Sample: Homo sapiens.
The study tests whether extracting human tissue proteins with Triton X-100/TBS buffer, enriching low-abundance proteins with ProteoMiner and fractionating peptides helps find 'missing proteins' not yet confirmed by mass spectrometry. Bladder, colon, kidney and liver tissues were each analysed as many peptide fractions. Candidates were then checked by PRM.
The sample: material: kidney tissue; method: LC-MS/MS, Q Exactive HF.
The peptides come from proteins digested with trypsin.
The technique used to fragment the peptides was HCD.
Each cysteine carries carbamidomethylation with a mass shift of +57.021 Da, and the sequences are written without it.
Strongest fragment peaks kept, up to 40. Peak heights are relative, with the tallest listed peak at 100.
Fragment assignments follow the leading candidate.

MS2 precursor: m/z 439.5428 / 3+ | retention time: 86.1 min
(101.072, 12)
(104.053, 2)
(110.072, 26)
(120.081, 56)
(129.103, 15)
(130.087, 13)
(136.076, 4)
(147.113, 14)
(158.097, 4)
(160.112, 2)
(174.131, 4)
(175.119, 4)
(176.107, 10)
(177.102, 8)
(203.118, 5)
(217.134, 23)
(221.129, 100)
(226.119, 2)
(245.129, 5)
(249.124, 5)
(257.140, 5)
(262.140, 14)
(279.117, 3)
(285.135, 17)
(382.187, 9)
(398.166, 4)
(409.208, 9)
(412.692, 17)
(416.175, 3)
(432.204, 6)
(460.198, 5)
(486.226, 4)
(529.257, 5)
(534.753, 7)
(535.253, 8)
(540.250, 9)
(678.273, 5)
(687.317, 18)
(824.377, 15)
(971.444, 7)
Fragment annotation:
147.113 y1
262.140 y2
409.208 y3
540.250 y4
687.317 y5
824.377 y6
412.692 y6(2+)
971.444 y7
486.226 y7(2+)
534.753 y8(2+)
249.124 b2
129.103 y1-18
130.087 y1-17
221.129 a2
217.134 internal FP-28
245.129 internal FP
257.140 internal FH-28
279.117 internal FM
285.135 internal FH
382.187 internal PFH
416.175 internal HFM
432.204 internal FHF
529.257 internal FPFH
104.053 imm. M
110.072 imm. H
120.081 imm. F
535.253 y8(2+) isotope
Peptide call: TFPFHFMFDK 0.99
PTMs: none
Chemical formula: C66H85N13O14S
Error: +0.5 ppm
Intensity explained: 86%
Protein match: Guanylate cyclase soluble subunit alpha-1 (GUCY1A1, Q02108)
Residues: 285-294
Protein's organism: Homo sapiens
Residues the ladder does not order: T1-F2